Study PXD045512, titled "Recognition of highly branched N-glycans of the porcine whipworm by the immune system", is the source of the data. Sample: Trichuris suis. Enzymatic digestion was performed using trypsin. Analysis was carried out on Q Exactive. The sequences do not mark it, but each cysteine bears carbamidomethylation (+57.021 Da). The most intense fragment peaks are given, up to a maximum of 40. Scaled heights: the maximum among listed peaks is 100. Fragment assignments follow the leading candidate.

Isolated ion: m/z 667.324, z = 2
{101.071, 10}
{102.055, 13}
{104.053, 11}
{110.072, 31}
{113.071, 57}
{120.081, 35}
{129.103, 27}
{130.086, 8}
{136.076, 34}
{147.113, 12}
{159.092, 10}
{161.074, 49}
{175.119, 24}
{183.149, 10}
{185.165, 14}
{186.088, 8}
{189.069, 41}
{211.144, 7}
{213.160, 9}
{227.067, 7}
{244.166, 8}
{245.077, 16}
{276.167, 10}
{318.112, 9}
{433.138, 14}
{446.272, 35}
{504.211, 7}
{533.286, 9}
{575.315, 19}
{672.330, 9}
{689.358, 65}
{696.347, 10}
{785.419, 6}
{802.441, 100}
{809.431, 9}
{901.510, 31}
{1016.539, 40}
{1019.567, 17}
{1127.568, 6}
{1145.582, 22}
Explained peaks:
- 802.44: y7
- 689.36: y6
- 161.07: a2
- 189.07: b2
- 1016.54: y9
- 446.27: y4
- 901.51: y8
- 175.12: y1
- 1145.58: y10
- 575.32: y5
- 245.08: int ED
- 185.17: int VL-CO
- 433.14: b4
- 102.06: imm. E
- 104.05: imm. M
- 276.17: y2
- 672.33: y6-NH3
- 213.16: int VL
- 318.11: b3
- 227.07: int ED-H2O
- 1127.57: y10-H2O
- 785.42: y7-NH3
Top hit: GMEDVLNEGLTR
Chance of being right: 99%
Other contenders: none close
Modified residues: none
Elemental formula: C54H92N16O21S
Backbone bonds with an ion: 9 of 11
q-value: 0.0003
Measured neutral mass: 1332.633 Da
Order taken from the database: G1-M2, G9-L10
Likely interfering peptide: EGQPLLYPNFR [z=2] - y4 533.29, y5 696.35, y6 809.43, y8 1019.57